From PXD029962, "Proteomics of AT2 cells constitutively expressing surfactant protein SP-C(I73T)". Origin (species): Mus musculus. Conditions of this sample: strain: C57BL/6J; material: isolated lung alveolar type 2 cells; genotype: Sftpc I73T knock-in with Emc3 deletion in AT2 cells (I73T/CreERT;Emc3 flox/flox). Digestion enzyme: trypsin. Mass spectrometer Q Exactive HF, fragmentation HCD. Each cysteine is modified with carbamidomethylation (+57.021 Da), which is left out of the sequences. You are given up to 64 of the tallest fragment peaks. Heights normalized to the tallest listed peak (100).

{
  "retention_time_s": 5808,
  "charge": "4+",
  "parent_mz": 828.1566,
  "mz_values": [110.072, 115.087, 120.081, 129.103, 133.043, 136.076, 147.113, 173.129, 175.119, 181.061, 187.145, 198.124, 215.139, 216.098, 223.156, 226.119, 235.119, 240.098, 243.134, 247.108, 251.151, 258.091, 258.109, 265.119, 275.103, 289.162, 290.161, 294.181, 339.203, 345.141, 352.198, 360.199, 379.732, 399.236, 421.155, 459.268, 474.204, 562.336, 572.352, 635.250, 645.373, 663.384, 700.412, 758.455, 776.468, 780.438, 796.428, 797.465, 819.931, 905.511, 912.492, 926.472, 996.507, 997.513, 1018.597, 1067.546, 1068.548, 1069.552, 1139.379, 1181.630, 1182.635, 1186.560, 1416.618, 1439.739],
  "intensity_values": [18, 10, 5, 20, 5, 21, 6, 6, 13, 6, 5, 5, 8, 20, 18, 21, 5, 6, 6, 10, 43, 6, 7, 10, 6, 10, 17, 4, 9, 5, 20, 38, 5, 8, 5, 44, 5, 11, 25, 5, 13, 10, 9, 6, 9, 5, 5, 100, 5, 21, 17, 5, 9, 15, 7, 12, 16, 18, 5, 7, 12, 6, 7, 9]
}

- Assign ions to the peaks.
  175.119: y1 +R
289.162: y2 +N
360.199: y3 +A
459.268: y4 +V
572.352: y5 +I
700.412: y6 +Q
797.465: y7 +P
399.236: y7++
912.492: y8 +D
1186.560: y10 +NC
1416.618: y12 +DD
251.151: b2 +HL
352.198: b3 +T
562.336: b5 +PI
663.384: b6 +T
776.468: b7 +L
905.511: b8 +E
1018.597: b9 +L
780.438: y7-NH3
645.373: b6-H2O
758.455: b7-H2O
379.732: b7-H2O++
996.507: b18-NH3++
223.156: a2
187.145: internal-LT-CO
198.124: internal-PQ-CO
215.139: internal-LT
226.119: internal-PQ
243.134: internal-LE
258.091: internal-PC
339.203: internal-PQI
421.155: internal-PCY
635.250: internal-PCYVD
110.072: imm. H
133.043: imm. C(cam)
136.076: imm. Y

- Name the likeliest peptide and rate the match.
  HLTPITLELGGKNPCYVDDNCDPQIVANR [99%]

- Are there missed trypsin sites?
  1, C-terminal to K12.

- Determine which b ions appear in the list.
  b2, b3, b5, b6, b7, b8 and b9.